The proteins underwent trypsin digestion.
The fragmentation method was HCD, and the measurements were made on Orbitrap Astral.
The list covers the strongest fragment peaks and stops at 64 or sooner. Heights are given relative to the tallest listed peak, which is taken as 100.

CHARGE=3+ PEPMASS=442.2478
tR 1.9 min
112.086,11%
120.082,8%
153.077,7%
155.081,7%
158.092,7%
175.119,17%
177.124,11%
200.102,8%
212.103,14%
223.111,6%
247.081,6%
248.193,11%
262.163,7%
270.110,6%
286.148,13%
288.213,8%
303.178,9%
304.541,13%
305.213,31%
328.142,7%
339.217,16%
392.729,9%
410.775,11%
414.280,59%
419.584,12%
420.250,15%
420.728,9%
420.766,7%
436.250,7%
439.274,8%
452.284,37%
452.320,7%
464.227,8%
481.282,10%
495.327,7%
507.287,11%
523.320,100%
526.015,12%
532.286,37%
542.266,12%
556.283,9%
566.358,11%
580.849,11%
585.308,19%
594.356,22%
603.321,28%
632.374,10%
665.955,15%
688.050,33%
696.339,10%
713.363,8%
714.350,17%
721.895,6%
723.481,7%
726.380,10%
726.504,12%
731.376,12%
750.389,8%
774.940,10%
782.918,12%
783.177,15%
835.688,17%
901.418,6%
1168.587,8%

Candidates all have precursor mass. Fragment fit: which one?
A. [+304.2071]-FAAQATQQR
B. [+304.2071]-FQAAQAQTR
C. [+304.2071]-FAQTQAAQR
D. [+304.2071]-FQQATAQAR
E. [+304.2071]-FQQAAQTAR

The answer is A. How many b and y ions match? 8 for A, 3 for B, 4 for C, 2 for D and 2 for E.

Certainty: 0.99
Interpreted peaks:
112.086  immonium R-NH3
120.082  immonium F
158.092  y1-NH3
175.119  y1
286.148  y2-NH3
303.178  y2
305.213  tag ion
452.284  b1
495.327  a2
523.320  b2
532.286  y4
566.358  a3
585.308  y5-H2O
594.356  b3
603.321  y5
713.363  y6-H2O
714.350  y6-NH3
731.376  y6